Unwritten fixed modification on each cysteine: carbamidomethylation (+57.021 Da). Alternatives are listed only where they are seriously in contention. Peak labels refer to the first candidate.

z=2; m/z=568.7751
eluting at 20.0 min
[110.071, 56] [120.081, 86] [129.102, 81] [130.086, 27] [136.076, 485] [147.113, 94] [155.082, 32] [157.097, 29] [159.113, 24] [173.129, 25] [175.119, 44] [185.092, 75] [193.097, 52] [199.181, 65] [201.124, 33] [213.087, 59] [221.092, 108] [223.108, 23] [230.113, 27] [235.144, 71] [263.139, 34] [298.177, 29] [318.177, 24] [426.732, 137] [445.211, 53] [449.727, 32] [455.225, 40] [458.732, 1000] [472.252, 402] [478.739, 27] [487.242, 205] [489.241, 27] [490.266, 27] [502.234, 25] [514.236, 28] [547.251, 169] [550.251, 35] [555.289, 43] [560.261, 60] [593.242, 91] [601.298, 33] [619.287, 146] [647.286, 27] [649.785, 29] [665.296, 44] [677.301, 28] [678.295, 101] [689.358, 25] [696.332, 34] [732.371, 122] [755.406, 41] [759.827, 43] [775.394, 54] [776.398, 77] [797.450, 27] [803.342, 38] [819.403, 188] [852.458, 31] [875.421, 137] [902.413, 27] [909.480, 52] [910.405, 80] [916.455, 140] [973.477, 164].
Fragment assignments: y1-H2O 129.102, y1-NH3 130.086, Y immonium 136.076, y1 147.113, internal GP 155.082, internal PS-CO 157.097, internal SL-CO 173.129, internal PS 185.092, a2 193.097, internal SL 201.124, b2 221.092, internal PSL 298.177, y3 318.177, y9-CH4SO(2+) 426.732, internal PSLM(+15.99) 445.211, y9-H2O(2+) 449.727, y5-NH3 455.225, y9(2+) 458.732, y5 472.252, y10(2+) 487.242, y6-CH4SO 555.289, prec-NH3(2+) 560.261, b6-CH4SO 601.298, y6 619.287, b6-H2O 647.286, b6 665.296, y7 732.371, y8-CH4SO 755.406, y8 819.403, y9-CH4SO 852.458, y10-CH4SO 909.480, y9 916.455, y10 973.477
Candidates:
  YGPSLM(+15.99)PGGNK (confidence 99%)
Chemical formula: C49H77N13O16S; Theoretical neutral mass: 1135.5332 Da; Mass error: +2.2 ppm; Explained intensity: 71%; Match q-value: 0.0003; Source protein: 6-phosphogluconate dehydrogenase, decarboxylating (PGD, P52209); Location: 137-147; Protein's organism: Homo sapiens; Observed mass: 1135.536 Da

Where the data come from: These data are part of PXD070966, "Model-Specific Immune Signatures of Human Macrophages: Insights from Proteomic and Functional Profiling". The sample was taken from Homo sapiens. Experimental condition: material: PBMC-derived macrophages; treatment: untreated; time: 48 h; medium: RPMI-1640 with 5% human serum and M-CSF. The digest was prepared with trypsin. The spectra come from Orbitrap Exploris 480, and fragmentation was by HCD.